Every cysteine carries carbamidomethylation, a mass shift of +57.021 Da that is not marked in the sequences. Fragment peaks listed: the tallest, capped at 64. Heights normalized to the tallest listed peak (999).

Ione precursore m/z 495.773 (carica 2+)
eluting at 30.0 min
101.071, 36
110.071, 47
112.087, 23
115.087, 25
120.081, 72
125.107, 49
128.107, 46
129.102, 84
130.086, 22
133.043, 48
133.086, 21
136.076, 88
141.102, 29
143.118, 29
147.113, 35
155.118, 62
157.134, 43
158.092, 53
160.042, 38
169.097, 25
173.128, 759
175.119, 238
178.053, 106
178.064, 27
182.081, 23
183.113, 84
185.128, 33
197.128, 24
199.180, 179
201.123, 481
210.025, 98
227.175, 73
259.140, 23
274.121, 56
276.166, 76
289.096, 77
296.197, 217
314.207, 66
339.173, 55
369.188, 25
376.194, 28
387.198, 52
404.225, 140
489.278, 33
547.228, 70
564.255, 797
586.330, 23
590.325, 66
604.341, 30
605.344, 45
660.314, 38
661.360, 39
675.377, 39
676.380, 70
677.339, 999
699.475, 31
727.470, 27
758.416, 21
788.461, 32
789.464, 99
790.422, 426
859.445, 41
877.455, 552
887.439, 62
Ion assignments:
- 175.119: y1 +R
- 276.166: y2 +T
- 404.225: y3 +Q
- 564.255: y4 +C
- 677.339: y5 +L
- 339.173: y5++
- 790.422: y6 +I
- 877.455: y7 +S
- 201.123: b2 +LS
- 314.207: b3 +I
- 158.092: y1-NH3
- 259.140: y2-NH3
- 387.198: y3-NH3
- 547.228: y4-NH3
- 274.121: y4-NH3++
- 660.314: y5-NH3
- 859.445: y7-H2O
- 183.113: b2-H2O
- 296.197: b3-H2O
- 173.128: a2
- 199.180: int. IL-CO
- 227.175: int. IL
- 289.096: int. CQ
- 101.071: imm Q
- 112.087: imm R-NH3
- 133.043: imm C(cam)
Interpretation: LSILCQTR
Assignment confidence: 0.99
PTMs: only the fixed ones; Molecular formula: C41H75N13O13S; Monoisotopic mass: 989.5328 Da; Explained intensity: 77%; Bonds covered: 7 of 7; Measured neutral mass: 989.531 Da; Residues whose order the peaks leave open: none

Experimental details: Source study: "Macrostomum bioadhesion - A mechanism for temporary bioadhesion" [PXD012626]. Taxon: Macrostomum lignano. For digestion, trypsin was used. Data were collected with HCD fragmentation on Q Exactive.